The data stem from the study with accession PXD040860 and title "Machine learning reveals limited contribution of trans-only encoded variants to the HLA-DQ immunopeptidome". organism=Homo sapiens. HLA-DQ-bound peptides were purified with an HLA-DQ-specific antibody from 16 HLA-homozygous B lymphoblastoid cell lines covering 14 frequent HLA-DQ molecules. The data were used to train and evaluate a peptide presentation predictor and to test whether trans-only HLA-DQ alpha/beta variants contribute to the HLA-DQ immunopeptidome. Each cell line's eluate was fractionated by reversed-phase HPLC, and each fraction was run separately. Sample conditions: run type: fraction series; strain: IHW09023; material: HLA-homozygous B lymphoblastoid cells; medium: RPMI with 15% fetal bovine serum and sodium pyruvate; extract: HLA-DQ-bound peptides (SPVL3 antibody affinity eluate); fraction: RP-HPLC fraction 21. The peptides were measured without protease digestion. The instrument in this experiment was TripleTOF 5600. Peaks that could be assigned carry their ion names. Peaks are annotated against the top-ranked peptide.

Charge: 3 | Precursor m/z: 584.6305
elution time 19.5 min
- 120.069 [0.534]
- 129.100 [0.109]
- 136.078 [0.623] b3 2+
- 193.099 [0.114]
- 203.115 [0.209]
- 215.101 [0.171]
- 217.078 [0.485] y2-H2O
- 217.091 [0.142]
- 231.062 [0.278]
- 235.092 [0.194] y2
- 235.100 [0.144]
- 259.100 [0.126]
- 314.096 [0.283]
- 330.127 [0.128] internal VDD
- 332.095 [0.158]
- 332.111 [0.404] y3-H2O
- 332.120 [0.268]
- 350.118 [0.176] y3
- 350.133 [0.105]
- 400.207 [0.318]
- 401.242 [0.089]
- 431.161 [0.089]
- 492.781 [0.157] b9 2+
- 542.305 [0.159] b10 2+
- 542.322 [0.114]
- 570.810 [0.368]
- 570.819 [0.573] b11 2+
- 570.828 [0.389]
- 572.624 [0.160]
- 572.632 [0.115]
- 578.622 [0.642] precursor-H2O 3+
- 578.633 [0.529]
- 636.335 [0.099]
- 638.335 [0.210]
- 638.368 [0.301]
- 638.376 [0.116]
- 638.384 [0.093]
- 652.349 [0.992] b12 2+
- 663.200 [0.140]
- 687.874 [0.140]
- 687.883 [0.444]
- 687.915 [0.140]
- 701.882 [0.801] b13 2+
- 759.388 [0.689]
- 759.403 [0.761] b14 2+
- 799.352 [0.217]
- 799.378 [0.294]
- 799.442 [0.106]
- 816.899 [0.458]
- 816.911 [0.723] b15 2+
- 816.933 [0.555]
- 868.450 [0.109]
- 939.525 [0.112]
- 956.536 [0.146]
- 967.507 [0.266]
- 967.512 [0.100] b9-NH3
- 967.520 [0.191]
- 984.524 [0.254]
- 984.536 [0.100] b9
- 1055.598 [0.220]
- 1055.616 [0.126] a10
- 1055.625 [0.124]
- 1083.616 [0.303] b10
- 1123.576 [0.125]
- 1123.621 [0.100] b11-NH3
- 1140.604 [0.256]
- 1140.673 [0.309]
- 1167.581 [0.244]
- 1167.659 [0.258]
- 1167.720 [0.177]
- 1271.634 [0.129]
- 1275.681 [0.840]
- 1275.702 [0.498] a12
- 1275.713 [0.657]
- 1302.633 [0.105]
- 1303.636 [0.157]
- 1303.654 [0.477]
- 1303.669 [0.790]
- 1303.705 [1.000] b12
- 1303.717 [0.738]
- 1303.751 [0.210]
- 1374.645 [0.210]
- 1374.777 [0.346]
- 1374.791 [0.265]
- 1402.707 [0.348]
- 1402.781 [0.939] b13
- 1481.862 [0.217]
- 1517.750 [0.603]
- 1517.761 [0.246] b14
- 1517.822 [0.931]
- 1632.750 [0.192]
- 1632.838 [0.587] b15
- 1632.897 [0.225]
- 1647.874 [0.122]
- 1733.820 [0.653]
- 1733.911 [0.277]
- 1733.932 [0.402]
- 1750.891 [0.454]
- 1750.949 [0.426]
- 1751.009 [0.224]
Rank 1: GRGEPRFIAVGYVDDT
Confidence: 99%
Modifications: none | Molecular formula: C77H118N22O25 | Precursor mass error: +3.3 ppm | Cleavages seen: 8 of 15 | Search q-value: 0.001 | Protein: HLA class I histocompatibility antigen, A alpha chain (HLA-A, P04439) | Protein positions: 40-55 | Residues the ladder does not order: G1-G3, E4-A9